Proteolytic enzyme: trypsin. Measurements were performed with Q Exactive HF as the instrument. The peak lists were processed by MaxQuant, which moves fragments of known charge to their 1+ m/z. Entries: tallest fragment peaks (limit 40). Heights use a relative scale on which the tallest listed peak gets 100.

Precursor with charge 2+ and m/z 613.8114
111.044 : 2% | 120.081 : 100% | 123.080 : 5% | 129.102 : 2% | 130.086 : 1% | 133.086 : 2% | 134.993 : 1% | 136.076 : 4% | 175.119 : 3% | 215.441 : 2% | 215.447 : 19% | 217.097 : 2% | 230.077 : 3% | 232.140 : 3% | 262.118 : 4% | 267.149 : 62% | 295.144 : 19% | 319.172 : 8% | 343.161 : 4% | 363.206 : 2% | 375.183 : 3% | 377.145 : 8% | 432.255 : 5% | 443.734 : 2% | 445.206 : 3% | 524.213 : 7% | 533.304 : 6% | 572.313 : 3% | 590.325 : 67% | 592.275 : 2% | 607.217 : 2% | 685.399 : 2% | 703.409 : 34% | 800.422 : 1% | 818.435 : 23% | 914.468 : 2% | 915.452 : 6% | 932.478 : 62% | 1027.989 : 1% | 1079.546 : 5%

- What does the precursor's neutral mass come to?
  First m/z − 1.00728, then × 2: 1225.608 Da.

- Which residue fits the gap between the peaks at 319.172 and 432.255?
  Spacing 113.083 -> leucine or isoleucine (L/I), residue mass 113.084.

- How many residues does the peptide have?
  The peptide is 11 residues long.

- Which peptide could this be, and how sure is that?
  FFNDLGTLSGR (prob. 0.99)

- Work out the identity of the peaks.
  Imm-F at 120.081, y1 at 175.119, int ND at 230.077, y2 at 232.140, int FN at 262.118, a2 at 267.149, b2 at 295.144, y3 at 319.172, int NDL at 343.161, int FND at 377.145, y4 at 432.255, b4 at 524.213, y5 at 533.304, y6-H2O at 572.313, y6 at 590.325, y7-H2O at 685.399, y7 at 703.409, y8-H2O at 800.422, y8 at 818.435, y9-H2O at 914.468, y9-NH3 at 915.452, y9 at 932.478, y10 at 1079.546

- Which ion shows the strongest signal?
  That peak, m/z 120.081, is Imm-F: the immonium ion of phenylalanine.

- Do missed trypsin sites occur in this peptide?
  There are none.

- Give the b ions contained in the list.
  b2 and b4.